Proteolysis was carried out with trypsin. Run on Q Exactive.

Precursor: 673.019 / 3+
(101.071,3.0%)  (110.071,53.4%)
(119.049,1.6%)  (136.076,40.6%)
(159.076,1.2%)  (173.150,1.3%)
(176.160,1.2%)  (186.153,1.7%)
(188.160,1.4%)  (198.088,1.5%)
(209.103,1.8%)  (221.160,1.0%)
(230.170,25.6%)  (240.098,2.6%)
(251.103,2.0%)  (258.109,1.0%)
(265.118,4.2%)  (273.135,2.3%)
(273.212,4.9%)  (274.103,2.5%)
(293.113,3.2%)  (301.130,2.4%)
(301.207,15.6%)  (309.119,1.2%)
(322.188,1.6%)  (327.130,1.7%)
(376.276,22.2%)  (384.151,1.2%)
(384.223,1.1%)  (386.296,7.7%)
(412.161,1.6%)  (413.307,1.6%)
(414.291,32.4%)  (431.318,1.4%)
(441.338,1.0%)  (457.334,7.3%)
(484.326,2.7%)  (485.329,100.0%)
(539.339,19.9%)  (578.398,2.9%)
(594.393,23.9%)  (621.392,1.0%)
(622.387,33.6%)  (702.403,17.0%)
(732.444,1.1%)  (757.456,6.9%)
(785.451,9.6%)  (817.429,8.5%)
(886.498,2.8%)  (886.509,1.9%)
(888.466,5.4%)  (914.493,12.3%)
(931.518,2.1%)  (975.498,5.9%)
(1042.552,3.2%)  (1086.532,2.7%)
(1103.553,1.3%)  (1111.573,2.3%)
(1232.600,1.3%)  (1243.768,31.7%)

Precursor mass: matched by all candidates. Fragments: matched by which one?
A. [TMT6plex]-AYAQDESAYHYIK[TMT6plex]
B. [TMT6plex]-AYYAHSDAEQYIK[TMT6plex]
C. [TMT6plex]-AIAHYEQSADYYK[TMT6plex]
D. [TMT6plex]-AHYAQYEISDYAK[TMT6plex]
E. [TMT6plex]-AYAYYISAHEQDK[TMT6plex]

Answer C: [TMT6plex]-AIAHYEQSADYYK[TMT6plex].

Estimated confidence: secure
Annotation:
imm. Q 101.071
imm. H 110.071
imm. Y 136.076
int(SA) 159.076
int(AH) 209.103
whole tag 230.170
int(EQ-H2O) 240.098
int(EQ) 258.109
int(YE-CO) 265.118
int(HY-CO) 273.135
a1+ 273.212
int(SAD) 274.103
int(YE) 293.113
int(HY) 301.130
b1+ 301.207
int(IAH) 322.188
y1+ 376.276
b5-H2O++ 384.223
a2+ 386.296
b2+ 414.291
a3+ 457.334
b3+ 485.329
y2+ 539.339
a4+ 594.393
b4+ 622.387
y3+ 702.403
a5+ 757.456
b5+ 785.451
y4+ 817.429
a6+ 886.498
y5+ 888.466
b6+ 914.493
y6+ 975.498
b7+ 1042.552
y7-NH3+ 1086.532
y7+ 1103.553
b8-H2O+ 1111.573
y8+ 1232.600